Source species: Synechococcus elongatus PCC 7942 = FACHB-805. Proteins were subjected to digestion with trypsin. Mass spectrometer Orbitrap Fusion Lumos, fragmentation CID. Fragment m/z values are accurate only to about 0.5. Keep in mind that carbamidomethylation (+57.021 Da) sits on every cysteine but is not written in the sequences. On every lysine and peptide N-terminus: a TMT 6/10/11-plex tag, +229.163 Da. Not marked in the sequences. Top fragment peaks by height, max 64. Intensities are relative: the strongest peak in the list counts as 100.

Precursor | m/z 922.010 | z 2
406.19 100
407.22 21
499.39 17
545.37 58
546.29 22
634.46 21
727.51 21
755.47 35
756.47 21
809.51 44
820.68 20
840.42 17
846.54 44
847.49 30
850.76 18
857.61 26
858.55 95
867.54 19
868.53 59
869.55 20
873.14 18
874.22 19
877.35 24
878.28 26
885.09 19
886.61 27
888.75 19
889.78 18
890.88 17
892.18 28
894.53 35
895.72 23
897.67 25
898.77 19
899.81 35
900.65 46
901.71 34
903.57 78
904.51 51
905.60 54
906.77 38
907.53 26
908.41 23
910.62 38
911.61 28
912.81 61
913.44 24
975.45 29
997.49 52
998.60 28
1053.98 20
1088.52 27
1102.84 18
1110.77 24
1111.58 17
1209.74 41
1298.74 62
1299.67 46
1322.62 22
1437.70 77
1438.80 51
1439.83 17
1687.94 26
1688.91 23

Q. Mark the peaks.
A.
ion	m/z
y4	406.19
y6 +LD	634.46
y8 +LV	846.54
y9 +E	975.45
y10 +L	1088.52
y12 +PL	1298.74
b4	545.37
b6 +PL	755.47
b7 +L	868.53
b8 +E	997.49
b9 +L	1110.77
b10 +V	1209.74
b12 +LD	1437.70
a6	727.51
prec-H2O++	912.81
y4 iso1	407.22
b4 iso1	546.29
b6 iso1	756.47
y8 iso1	847.49
b7 iso1	869.55
b8 iso1	998.60
b9 iso1	1111.58
y12 iso1	1299.67
b12 iso1	1438.80

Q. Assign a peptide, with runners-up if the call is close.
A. GGSNPLLELVLDSGSR - very high

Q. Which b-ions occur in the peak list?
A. b4, b6, b7, b8, b9, b10 and b12.

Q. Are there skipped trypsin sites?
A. Missed cleavages: none.